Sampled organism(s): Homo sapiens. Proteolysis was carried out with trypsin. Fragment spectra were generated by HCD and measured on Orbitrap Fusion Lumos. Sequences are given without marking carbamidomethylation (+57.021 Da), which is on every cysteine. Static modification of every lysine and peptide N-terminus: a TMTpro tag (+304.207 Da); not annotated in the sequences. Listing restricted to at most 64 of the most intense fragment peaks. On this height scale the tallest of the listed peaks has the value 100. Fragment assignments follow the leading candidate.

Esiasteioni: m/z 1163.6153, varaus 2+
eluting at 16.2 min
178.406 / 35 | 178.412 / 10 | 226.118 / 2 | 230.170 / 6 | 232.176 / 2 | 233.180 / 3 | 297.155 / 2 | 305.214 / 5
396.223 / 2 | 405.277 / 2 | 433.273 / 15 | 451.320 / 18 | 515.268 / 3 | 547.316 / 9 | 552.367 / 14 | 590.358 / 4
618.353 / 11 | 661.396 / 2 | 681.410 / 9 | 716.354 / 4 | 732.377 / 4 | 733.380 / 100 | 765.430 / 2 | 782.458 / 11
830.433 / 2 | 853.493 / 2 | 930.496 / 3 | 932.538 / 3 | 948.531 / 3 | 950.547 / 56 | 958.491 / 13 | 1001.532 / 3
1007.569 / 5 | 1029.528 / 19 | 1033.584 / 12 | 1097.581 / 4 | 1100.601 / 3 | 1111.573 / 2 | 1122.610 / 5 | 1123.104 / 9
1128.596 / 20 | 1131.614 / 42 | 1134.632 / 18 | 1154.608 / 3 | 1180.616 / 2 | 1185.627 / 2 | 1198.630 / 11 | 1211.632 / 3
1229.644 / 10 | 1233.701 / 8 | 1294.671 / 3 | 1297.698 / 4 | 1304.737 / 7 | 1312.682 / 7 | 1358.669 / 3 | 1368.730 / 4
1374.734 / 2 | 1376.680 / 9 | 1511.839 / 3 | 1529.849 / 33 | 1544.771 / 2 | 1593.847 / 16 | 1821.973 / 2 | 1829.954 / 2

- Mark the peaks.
  451.32 = y1+, 552.37 = y2+, 681.41 = y3+, 782.46 = y4+, 853.49 = y5+, 950.55 = y6+, 1097.58 = y7+, 1198.63 = y8+, 1297.70 = y9+, 1368.73 = y10+, 1593.85 = y12+, 433.27 = b1+, 547.32 = b2+, 618.35 = b3+, 733.38 = b4+, 830.43 = b5+, 958.49 = b6+, 1029.53 = b7+, 1128.60 = b8+, 1229.64 = b9+, 1376.68 = b10+, 1544.77 = b12+, 765.43 = y4-NH3+, 932.54 = y6-H2O+, 1033.58 = y7-CH4SO+, 1134.63 = y8-CH4SO+, 1180.62 = y8-H2O+, 1233.70 = y9-CH4SO+, 1304.74 = y10-CH4SO+, 1529.85 = y12-CH4SO+, 1829.95 = y15-CH4SO+, 716.35 = b4-NH3+, 1111.57 = b8-NH3+, 1211.63 = b9-H2O+, 1312.68 = b10-CH4SO+, 1358.67 = b10-H2O+, 405.28 = a1+, 590.36 = a3+, 930.50 = a6+, 1001.53 = a7+, 1100.60 = a8+, 1131.61 = p-CH4SO++, 1154.61 = p-H2O++, 226.12 = PQ internal, 297.16 = PQA internal, 396.22 = PQAV internal, 305.21 = intact tag

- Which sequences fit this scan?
  QNADPQAVTM(ox)PATETK
ID confidence: firm